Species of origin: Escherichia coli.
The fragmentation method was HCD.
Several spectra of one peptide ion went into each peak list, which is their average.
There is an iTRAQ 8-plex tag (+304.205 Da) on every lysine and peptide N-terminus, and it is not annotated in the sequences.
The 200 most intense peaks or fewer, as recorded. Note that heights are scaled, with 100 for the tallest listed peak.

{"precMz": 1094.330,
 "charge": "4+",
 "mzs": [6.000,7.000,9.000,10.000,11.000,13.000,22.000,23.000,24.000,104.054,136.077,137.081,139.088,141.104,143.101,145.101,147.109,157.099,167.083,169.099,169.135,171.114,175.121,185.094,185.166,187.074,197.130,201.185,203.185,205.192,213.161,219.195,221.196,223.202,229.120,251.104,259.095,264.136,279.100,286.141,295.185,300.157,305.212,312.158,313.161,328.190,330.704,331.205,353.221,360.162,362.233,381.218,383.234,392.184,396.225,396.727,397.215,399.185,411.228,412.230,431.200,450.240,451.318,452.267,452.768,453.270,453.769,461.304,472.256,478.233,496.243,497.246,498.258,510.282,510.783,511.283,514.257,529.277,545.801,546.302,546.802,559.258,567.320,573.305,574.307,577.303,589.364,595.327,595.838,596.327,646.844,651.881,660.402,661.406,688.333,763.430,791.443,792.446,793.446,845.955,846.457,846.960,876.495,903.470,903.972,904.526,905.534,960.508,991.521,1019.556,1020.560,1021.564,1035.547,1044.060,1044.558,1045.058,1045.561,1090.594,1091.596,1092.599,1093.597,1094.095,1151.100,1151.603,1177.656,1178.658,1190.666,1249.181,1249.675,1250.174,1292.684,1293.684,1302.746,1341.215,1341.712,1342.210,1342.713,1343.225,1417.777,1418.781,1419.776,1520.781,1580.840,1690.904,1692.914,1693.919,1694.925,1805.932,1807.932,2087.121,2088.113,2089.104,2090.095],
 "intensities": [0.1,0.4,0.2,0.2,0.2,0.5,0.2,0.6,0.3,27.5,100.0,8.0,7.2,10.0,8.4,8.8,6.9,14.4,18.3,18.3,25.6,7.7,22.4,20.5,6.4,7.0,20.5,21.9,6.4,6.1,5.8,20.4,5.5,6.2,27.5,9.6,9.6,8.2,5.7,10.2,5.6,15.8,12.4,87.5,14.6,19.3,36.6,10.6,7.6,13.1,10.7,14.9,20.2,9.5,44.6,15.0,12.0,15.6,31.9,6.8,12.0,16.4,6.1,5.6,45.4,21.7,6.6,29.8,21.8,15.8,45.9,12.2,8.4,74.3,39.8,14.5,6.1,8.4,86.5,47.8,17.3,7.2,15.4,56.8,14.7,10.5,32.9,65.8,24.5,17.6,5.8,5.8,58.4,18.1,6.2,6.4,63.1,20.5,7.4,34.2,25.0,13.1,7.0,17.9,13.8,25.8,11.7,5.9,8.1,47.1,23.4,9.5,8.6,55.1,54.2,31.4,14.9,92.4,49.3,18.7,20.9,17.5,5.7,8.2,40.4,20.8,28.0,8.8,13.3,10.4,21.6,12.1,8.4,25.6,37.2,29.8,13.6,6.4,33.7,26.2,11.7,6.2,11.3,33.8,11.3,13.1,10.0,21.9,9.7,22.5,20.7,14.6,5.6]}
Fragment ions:
175.121 y1
472.256 y4
573.305 y5
688.333 y6
1177.656 y8
1292.684 y9
646.844 y9²⁺
1520.781 y11
1690.904 y13
845.955 y13²⁺
1805.932 y14
903.470 y14²⁺
2087.121 y17
1044.060 y17²⁺
1151.100 y19²⁺
1249.181 y21²⁺
1341.215 y23²⁺
362.233 b1
461.304 b2
589.364 b3
660.402 b4
791.443 b5
904.526 b6
1019.556 b7
1090.594 b8
1302.746 b10
1417.777 b11
1580.840 b12
1693.919 b13
1035.547 y17-NH3²⁺
141.104 int. PA-CO
157.099 int. PS-CO
167.083 int. PS-H2O
169.099 int. PA
169.135 int. PV-CO
171.114 int. AV
185.094 int. PS
185.166 int. VI-CO
187.074 int. DA
197.130 int. PV
213.161 int. VI
229.120 int. LD
251.104 int. DY-CO
279.100 int. DY
286.141 int. DAV
300.157 int. LDA
312.158 int. PVD
328.190 int. VID
360.162 int. MLD
381.218 int. PSPV
392.184 int. IDY
397.215 int. PAIN[+0.9840]
399.185 int. SPVD
411.228 int. PVDV
431.200 int. AMLD
496.243 int. PSPVD
567.320 int. PAIN[+0.9840]GI
104.054 M immonium
136.077 Y immonium
305.212 intact tag
137.081 Y immonium M+1
313.161 int. PVD M+1
412.230 int. PVDV M+1
497.246 int. PSPVD M+1
498.258 int. PSPVD M+2
574.307 y5 M+1
661.406 b4 M+1
792.446 b5 M+1
793.446 b5 M+2
846.457 y13²⁺ M+1
846.960 y13²⁺ M+2
903.972 y14²⁺ M+1
905.534 b6 M+1
1020.560 b7 M+1
1021.564 b7 M+2
1044.558 y17²⁺ M+1
1045.058 y17²⁺ M+2
1045.561 y17²⁺ M+3
1091.596 b8 M+1
1092.599 b8 M+2
1093.597 b8 M+3
1151.603 y19²⁺ M+1
1178.658 y8 M+1
1249.675 y21²⁺ M+1
1250.174 y21²⁺ M+2
1293.684 y9 M+1
1341.712 y23²⁺ M+1
1342.210 y23²⁺ M+2
1342.713 y23²⁺ M+3
1418.781 b11 M+1
1419.776 b11 M+2
1694.925 b13 M+1
2088.113 y17 M+1
2089.104 y17 M+2
2090.095 y17 M+3
Interpretation: GVQAMLDAVIDYLPSPVDVPAIN[+0.9840]GILDDGKDTPAER
How sure: confident, 99%
Competing matches: none found
Modifications: deamidation on N23 | Chemical formula: C179[13C]14H313N47[15N]2O63S | Calculated monoisotopic mass: 4373.2926 Da | Backbone bonds with an ion: 24 of 35 | Order not fixed by the main ion series: V9-I10, P14-S15, P16-V17, D18-V19, P20-I22, G24-I25, L26-D27, G29-K30, P33-E35